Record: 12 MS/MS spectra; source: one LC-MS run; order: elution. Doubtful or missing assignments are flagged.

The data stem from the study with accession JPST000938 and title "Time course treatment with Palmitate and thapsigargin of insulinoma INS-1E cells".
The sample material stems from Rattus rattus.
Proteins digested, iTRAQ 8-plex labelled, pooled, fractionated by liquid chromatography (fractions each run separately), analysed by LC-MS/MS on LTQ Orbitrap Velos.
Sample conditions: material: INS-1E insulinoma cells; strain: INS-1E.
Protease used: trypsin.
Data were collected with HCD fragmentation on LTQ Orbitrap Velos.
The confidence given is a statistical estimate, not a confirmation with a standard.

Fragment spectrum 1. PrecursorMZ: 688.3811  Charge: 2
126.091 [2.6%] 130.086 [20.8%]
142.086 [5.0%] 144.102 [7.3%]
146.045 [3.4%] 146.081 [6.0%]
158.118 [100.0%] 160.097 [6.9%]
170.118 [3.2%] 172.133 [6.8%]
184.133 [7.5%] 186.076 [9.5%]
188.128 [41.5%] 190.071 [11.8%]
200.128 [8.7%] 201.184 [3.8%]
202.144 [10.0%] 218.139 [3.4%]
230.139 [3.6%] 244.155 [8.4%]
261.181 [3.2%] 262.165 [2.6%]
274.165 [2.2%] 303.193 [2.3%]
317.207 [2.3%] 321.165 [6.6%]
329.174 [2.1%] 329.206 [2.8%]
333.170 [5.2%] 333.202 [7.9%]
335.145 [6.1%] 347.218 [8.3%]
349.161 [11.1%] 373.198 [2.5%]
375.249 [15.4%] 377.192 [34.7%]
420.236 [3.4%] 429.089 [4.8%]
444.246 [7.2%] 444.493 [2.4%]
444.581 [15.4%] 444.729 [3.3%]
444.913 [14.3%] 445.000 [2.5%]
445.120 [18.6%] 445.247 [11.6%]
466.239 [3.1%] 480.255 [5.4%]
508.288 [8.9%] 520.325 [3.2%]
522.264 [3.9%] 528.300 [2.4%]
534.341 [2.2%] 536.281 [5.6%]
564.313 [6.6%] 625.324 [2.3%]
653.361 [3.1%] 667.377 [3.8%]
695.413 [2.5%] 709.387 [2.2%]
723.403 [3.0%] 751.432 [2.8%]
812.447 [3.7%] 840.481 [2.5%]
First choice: unknown

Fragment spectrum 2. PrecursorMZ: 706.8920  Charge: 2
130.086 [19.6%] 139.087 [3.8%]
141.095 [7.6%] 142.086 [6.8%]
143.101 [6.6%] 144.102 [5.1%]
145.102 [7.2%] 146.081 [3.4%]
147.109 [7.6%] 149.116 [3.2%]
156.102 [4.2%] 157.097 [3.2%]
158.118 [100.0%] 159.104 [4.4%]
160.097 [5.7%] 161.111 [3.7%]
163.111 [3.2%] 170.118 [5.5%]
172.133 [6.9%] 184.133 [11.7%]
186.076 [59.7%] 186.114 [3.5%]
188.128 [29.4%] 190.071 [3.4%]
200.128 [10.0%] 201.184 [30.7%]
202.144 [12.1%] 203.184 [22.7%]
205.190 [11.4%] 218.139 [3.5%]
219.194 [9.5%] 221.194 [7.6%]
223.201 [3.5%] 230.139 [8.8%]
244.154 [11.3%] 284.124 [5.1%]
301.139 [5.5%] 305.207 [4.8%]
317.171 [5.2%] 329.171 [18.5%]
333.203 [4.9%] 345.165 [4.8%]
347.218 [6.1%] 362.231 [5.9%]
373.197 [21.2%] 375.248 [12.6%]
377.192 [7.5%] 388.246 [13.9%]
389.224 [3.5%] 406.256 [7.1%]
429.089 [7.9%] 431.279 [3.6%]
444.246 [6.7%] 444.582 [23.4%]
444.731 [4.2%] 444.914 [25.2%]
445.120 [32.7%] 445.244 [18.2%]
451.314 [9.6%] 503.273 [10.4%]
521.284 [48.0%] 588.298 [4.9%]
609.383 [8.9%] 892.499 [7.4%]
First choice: [iTRAQ8plex]-TDPADGTK[iTRAQ8plex]
Posterior probability: 90%
Formula: C46[13C]14H101N15[15N]2O21
Explained intensity: 13%
Source protein: Sosondowah ankyrin repeat domain family member C (Sowahc, A0A8I5ZZT6)
Matched peaks: 521.284 = b2, 503.273 = b2-H2O, 451.314 = y1, 609.383 = y3, 892.499 = y6, 406.256 = b1, 305.207 = intact tag, 389.224 = y5-H2O^2

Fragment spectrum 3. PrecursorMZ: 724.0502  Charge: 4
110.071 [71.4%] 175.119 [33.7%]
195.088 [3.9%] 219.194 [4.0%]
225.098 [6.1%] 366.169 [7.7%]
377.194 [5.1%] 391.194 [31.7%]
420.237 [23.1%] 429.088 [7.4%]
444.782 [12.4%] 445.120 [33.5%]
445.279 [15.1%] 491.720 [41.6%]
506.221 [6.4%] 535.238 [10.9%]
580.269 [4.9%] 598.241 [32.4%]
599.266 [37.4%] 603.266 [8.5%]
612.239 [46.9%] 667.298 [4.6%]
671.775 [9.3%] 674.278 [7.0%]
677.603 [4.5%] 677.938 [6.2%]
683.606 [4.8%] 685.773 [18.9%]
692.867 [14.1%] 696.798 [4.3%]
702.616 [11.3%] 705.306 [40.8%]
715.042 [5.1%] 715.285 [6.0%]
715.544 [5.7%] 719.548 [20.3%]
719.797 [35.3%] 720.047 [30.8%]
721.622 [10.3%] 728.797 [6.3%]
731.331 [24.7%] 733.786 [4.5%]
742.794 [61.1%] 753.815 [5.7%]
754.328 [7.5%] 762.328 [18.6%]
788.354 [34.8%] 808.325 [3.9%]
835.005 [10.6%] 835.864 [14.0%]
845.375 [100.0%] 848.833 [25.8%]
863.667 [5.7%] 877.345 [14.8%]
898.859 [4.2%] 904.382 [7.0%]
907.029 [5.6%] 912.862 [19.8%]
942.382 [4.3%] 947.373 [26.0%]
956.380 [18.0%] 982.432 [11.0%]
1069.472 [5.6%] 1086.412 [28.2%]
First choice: [iTRAQ8plex]-DC[Carbamidomethyl]SSC[Carbamidomethyl]GDHFNPDGASHGGPQDTDR
Posterior probability: 99%
Formula: C107[13C]7H169N38[15N]O46S2
Explained intensity: 83%
Source protein: Copper chaperone for superoxide dismutase (Ccs, Q9JK72)
Matched peaks: 845.375 = y8, 110.071 = H immonium, 742.794 = b10^2, 612.239 = b8^2, 491.720 = y9^2, 705.306 = y14^2, 599.266 = y12^2, 719.797 = p-NH3^4, 788.354 = y7, 175.119 = y1, 391.194 = y3, 720.047 = p-NH3^4+i, 1086.412 = b7, 947.373 = b15-H2O^2, 848.833 = b12^2, 731.331 = y6, 420.237 = b1, 719.548 = p-H2O^4, 912.862 = b14^2, 685.773 = b9^2, 762.328 = y15^2, 956.380 = b15^2, 877.345 = b13^2, 835.864 = y16^2, 702.616 = b17^3, 982.432 = y9, 535.238 = y10^2, 835.005 = b21^3, 721.622 = b18^3, 603.266 = y17^3, 366.169 = y6^2, 754.328 = b4, 904.382 = y17^2, 506.221 = y4, 225.098 = internal SH, 753.815 = y15-NH3^2, 1069.472 = y10, 907.029 = b23^3, 580.269 = b2, 683.606 = b16^3, 667.298 = b3, 733.786 = b10-H2O^2, 696.798 = y14-NH3^2, 195.088 = internal HG

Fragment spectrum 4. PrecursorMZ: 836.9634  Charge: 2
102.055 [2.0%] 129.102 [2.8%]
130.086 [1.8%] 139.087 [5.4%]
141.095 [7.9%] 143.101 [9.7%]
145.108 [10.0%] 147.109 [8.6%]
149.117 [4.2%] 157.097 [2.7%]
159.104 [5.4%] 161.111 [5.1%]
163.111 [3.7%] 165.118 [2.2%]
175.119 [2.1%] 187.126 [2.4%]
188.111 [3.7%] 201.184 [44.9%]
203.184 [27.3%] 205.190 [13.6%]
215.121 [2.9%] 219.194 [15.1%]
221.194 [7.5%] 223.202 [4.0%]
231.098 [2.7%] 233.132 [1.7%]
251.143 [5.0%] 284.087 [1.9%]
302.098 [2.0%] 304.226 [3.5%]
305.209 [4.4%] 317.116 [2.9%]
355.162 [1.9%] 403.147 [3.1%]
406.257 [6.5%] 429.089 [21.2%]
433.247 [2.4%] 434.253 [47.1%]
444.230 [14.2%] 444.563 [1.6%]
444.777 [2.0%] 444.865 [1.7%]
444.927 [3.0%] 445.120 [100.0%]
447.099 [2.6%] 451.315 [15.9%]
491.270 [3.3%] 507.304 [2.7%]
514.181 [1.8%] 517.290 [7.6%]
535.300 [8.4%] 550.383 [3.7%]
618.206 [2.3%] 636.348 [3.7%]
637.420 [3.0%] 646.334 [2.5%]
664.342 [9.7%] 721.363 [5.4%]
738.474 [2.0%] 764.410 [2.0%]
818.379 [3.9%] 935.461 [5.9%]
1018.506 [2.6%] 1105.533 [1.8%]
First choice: [iTRAQ8plex]-ETEGDVTSVK[iTRAQ8plex]
Posterior probability: 99%
Formula: C57[13C]14H121N17[15N]2O26
Explained intensity: 28%
Source protein: T-complex protein 1 subunit theta (Cct8, D4ACB8)
Matched peaks: 434.253 = b1, 451.315 = y1, 664.342 = b3, 535.300 = b2, 517.290 = b2-H2O, 406.257 = a1, 935.461 = b6, 721.363 = b4, 305.209 = intact tag, 818.379 = b5-H2O, 550.383 = y2, 636.348 = a3, 403.147 = internal TEGD, 637.420 = y3, 507.304 = a2, 1018.506 = b7-H2O, 646.334 = b3-H2O, 102.055 = E immonium, 302.098 = internal EGD, 284.087 = internal EGD-H2O, 1105.533 = b8-H2O

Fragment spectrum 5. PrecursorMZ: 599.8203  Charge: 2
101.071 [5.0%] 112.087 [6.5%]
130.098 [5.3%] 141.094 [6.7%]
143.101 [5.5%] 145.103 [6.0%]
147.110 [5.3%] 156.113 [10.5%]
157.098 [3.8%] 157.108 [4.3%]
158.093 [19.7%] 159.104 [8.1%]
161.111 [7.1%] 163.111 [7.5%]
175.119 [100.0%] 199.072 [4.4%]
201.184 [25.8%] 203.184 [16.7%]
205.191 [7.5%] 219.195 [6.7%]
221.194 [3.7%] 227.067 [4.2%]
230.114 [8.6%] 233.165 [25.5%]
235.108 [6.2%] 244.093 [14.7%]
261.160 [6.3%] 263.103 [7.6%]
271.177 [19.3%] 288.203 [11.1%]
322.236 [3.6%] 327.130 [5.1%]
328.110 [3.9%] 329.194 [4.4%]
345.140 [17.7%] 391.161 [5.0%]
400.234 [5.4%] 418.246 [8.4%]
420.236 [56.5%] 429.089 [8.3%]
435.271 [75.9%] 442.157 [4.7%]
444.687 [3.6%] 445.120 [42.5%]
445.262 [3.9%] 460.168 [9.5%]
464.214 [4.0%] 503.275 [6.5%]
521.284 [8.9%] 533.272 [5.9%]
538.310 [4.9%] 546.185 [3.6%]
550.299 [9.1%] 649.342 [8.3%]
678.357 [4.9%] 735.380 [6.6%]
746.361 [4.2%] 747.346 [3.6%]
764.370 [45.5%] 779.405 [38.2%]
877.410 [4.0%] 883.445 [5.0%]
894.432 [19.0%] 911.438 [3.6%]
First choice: [iTRAQ8plex]-DTQDFIR
Posterior probability: 99%
Formula: C45[13C]7H83N14[15N]O17
Explained intensity: 67%
Matched peaks: 175.119 = y1, 435.271 = y3, 420.236 = b1, 764.370 = b4, 779.405 = y6, 233.165 = internal FI-CO, 158.093 = y1-NH3, 271.177 = y2-NH3, 345.140 = internal TQD, 244.093 = internal QD, 288.203 = y2, 550.299 = y4, 521.284 = b2, 230.114 = internal TQ, 418.246 = y3-NH3, 649.342 = b3, 263.103 = internal DF, 112.087 = R-NH3 immonium, 503.275 = b2-H2O, 261.160 = internal FI, 235.108 = internal DF-CO, 533.272 = y4-NH3, 327.130 = internal TQD-H2O, 101.071 = Q immonium, 391.161 = internal QDF, 883.445 = a5, 678.357 = y5, 157.108 = y1-H2O, 746.361 = b4-H2O, 911.438 = b5, 747.346 = b4-NH3

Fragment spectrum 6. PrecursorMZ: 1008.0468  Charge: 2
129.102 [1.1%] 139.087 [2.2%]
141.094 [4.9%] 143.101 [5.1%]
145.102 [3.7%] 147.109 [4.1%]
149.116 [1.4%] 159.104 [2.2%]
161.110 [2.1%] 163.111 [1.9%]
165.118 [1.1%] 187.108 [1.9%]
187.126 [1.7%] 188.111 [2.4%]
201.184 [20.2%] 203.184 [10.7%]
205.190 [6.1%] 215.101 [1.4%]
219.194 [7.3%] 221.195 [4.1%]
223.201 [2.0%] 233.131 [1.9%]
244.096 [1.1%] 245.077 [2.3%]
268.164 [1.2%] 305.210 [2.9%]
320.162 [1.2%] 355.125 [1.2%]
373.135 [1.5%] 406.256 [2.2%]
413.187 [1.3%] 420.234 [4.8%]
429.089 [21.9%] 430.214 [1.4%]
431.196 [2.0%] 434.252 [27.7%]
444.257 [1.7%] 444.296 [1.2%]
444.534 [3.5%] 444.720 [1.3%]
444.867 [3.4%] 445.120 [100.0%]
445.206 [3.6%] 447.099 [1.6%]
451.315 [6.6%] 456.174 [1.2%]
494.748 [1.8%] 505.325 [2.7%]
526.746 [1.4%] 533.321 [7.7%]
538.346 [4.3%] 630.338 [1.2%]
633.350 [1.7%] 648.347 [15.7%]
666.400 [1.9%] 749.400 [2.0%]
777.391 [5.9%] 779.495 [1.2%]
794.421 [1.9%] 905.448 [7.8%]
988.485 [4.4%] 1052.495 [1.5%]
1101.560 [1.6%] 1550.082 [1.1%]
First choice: [iTRAQ8plex]-EVDEQM[Oxidation]LAIQSK[iTRAQ8plex]
Posterior probability: 99%
Formula: C72[13C]14H147N21[15N]2O29S
Explained intensity: 28%
Matched peaks: 434.252 = b1, 648.347 = b3, 905.448 = b5, 533.321 = b2, 451.315 = y1, 777.391 = b4, 988.485 = b6-CH4SO, 538.346 = y2, 305.210 = intact tag, 505.325 = a2, 406.256 = a1, 749.400 = a4, 666.400 = y3, 1101.560 = b7-CH4SO, 1052.495 = b6, 373.135 = internal DEQ, 355.125 = internal DEQ-H2O, 779.495 = y4, 630.338 = b3-H2O

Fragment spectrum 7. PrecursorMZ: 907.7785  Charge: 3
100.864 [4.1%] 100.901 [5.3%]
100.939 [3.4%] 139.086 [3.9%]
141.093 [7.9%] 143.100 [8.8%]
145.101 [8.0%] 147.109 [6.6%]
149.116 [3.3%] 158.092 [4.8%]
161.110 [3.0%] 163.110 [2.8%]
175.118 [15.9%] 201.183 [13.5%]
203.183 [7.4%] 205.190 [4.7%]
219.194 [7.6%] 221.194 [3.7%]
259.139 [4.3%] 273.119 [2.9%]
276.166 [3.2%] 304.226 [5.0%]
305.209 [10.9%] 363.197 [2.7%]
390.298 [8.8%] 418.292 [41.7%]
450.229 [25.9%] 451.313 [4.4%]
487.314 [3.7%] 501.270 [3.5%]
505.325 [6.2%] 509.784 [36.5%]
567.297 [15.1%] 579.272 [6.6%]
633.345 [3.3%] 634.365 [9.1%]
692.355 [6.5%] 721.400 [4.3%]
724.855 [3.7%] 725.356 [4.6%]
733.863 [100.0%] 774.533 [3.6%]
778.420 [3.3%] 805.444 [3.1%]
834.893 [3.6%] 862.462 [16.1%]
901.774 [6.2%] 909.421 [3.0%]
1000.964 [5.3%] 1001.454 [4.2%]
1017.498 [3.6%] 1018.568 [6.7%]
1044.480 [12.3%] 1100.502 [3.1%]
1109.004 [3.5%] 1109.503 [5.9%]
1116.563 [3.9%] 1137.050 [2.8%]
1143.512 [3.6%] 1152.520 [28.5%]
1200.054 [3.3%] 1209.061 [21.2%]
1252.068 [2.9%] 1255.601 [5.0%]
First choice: [iTRAQ8plex]-ISESGQFSDGFEDRGLLESSTR
Posterior probability: 99%
Formula: C108[13C]7H181N32[15N]O43
Explained intensity: 75%
Matched peaks: 733.863 = y13^2, 418.292 = b1, 509.784 = y9^2, 1152.520 = y21^2, 450.229 = y4, 862.462 = y8, 175.118 = y1, 567.297 = y10^2, 1044.480 = y19^2, 305.209 = intact tag, 634.365 = b3, 390.298 = a1, 1018.568 = y9, 579.272 = y5, 692.355 = y6, 901.774 = p-H2O^3, 505.325 = b2, 1109.503 = y20^2+i, 1000.964 = y18^2, 1255.601 = b9, 158.092 = y1-NH3, 725.356 = y13-NH3^2, 721.400 = b4, 259.139 = y2-NH3, 1001.454 = y18^2+i, 1116.563 = y10-NH3, 724.855 = y13-H2O^2, 487.314 = b2-H2O, 1143.512 = y21-H2O^2, 834.893 = y15^2, 501.270 = y9-NH3^2, 1109.004 = y20^2, 778.420 = b5, 276.166 = y2, 1100.502 = y20-NH3^2, 805.444 = y7, 273.119 = internal SGQ, 363.197 = y3

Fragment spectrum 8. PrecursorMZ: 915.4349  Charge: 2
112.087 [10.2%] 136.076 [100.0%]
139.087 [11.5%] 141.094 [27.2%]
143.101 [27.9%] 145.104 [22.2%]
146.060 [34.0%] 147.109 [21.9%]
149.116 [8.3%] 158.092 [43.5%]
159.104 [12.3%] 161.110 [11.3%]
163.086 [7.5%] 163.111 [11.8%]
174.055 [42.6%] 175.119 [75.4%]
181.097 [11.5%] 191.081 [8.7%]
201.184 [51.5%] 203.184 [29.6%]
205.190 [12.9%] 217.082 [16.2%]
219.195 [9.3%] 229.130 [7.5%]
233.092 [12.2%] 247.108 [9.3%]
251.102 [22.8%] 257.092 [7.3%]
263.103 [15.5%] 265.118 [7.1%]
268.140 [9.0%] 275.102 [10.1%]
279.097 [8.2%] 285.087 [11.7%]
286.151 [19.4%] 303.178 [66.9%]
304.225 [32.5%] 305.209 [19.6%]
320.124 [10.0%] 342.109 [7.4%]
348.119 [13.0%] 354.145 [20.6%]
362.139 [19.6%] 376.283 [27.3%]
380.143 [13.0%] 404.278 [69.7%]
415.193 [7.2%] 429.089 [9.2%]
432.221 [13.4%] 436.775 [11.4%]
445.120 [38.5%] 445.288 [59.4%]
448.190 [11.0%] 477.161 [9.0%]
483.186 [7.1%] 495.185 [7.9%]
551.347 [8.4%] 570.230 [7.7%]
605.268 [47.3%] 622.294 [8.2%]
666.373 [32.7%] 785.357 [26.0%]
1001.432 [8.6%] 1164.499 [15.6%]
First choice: not identified

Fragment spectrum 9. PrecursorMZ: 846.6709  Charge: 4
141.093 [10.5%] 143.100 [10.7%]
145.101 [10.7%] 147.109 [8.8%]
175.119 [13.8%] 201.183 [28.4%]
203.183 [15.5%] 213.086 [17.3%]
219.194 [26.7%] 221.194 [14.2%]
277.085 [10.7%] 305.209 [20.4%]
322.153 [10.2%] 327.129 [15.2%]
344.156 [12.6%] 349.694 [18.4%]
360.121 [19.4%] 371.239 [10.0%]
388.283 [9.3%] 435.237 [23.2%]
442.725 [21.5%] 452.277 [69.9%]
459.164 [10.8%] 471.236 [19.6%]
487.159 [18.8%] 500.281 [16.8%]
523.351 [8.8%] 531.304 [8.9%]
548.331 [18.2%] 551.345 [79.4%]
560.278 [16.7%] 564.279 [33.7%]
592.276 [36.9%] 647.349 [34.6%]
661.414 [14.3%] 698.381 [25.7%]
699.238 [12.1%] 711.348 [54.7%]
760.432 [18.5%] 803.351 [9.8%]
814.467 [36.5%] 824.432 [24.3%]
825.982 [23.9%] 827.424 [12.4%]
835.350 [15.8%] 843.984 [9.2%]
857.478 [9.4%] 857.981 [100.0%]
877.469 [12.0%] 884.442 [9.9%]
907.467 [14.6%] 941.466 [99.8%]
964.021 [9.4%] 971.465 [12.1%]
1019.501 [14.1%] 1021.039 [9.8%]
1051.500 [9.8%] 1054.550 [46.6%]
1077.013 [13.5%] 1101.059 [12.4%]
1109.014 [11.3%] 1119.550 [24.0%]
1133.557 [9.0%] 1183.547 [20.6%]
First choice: unknown

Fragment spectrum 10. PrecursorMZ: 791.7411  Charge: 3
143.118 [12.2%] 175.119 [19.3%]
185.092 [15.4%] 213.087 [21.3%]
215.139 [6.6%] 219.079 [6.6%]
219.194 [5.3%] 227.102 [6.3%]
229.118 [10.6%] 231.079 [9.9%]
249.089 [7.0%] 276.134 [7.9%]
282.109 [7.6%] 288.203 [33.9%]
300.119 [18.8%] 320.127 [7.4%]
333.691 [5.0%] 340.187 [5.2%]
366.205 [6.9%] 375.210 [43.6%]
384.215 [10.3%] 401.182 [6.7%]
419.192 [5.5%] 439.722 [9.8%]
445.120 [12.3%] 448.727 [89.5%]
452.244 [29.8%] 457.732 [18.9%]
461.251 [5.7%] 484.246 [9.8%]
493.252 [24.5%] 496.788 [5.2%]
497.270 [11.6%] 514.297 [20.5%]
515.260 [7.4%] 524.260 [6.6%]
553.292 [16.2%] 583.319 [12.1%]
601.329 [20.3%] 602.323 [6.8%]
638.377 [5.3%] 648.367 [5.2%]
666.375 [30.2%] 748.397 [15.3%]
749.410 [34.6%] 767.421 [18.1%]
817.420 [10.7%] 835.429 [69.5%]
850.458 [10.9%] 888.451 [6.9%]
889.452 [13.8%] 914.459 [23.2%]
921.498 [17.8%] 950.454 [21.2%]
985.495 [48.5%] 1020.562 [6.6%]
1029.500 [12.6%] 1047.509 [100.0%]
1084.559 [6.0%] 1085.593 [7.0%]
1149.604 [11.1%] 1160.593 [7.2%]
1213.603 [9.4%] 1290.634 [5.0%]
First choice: [iTRAQ8plex]-M[Oxidation]TLTM[Oxidation]AVELPDSFSPELR
Posterior probability: 90%
Formula: C96[13C]7H169N24[15N]O34S2
Explained intensity: 72%
Source protein: Beta-adrenergic receptor kinase 1 (Grk2, P26817)
Matched peaks: 1047.509 = y9, 835.429 = y7, 985.495 = b6, 749.410 = b4-H2O, 288.203 = y2, 666.375 = b3, 452.244 = b1, 914.459 = b5, 213.087 = internal PD, 950.454 = y8, 514.297 = y4, 601.329 = y5, 175.119 = y1, 300.119 = internal PDS, 767.421 = b4, 921.498 = b6-CH4SO, 553.292 = b2, 185.092 = internal SP, 748.397 = y6, 1029.500 = y9-H2O, 583.319 = y5-H2O, 497.270 = y4-NH3, 1149.604 = b8-CH4SO, 850.458 = b5-CH4SO, 817.420 = y7-H2O, 229.118 = internal VE, 231.079 = internal TM[Oxidation]-H2O, 1213.603 = b8, 282.109 = internal PDS-H2O, 515.260 = y9-H2O^2, 320.127 = internal TM[Oxidation]A, 1160.593 = y10, 249.089 = internal TM[Oxidation], 602.323 = y5+i, 1020.562 = b7-CH4SO, 219.079 = internal M[Oxidation]A, 524.260 = y9^2, 215.139 = internal TL, 227.102 = internal PE, 1084.559 = b7, 419.192 = internal TM[Oxidation]AV, 638.377 = a3, 340.187 = internal ELP, 648.367 = b3-H2O

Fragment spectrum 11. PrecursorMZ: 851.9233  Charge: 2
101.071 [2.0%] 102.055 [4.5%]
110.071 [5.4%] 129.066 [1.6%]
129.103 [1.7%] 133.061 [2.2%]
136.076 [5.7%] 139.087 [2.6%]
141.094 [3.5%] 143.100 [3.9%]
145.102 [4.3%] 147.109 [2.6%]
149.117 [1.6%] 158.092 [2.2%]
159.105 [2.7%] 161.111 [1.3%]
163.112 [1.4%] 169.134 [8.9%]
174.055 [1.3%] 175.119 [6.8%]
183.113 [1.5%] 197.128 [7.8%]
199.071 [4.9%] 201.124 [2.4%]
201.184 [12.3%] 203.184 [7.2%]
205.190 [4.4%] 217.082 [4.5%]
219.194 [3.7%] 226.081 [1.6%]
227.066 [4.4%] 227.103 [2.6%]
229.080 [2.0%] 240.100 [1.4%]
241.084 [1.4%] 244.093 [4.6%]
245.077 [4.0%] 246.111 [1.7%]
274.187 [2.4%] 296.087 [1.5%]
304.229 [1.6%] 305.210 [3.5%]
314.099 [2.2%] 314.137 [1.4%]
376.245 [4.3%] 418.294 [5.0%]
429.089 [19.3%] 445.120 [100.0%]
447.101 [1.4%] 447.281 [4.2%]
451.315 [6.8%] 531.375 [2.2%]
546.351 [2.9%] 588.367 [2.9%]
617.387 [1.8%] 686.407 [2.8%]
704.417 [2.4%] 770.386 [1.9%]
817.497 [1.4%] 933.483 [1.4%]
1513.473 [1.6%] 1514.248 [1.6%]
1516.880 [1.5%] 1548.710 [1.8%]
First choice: not identified

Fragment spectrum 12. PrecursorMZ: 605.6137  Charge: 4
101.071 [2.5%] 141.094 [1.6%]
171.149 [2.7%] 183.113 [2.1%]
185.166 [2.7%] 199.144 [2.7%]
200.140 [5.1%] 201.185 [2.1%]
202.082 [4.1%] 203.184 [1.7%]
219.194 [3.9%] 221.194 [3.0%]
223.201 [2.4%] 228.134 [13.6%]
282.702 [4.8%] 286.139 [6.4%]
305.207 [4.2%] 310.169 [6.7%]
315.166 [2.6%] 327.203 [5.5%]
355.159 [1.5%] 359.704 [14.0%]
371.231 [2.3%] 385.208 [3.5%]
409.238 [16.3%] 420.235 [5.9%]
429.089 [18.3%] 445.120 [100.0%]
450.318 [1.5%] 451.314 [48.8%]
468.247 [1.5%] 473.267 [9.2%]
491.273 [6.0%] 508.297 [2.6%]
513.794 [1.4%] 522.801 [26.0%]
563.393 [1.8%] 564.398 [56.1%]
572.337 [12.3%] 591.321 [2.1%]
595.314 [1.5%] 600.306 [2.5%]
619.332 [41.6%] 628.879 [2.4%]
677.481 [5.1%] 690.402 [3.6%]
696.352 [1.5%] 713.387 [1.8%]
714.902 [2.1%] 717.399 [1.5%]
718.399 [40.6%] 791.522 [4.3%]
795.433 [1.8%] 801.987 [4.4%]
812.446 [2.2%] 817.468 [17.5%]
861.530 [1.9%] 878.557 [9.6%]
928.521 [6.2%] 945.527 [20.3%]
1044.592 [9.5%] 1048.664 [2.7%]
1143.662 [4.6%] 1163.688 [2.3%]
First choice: [iTRAQ8plex]-DAQVVQVVLDGLSNILK[iTRAQ8plex]
Posterior probability: 99%
Formula: C94[13C]14H187N27[15N]2O32
Explained intensity: 58%
Source protein: Karyopherin subunit alpha 4 (Kpna4, F7FQB8)
Matched peaks: 564.398 = y2, 451.314 = y1, 619.332 = b3, 718.399 = b4, 945.527 = b6, 817.468 = b5, 228.134 = internal QV, 878.557 = y5, 1044.592 = b7, 473.267 = b2-H2O, 286.139 = internal LDG, 491.273 = b2, 420.235 = b1, 327.203 = internal QVV, 677.481 = y3, 200.140 = internal QV-CO, 282.702 = y2^2, 1143.662 = b8, 801.987 = y12^2, 791.522 = y4, 305.207 = intact tag, 202.082 = internal SN, 690.402 = a4, 385.208 = internal VLDG, 1048.664 = y7, 199.144 = internal VV, 171.149 = internal VV-CO, 315.166 = internal LSN, 101.071 = Q immonium, 1163.688 = y8, 861.530 = y5-NH3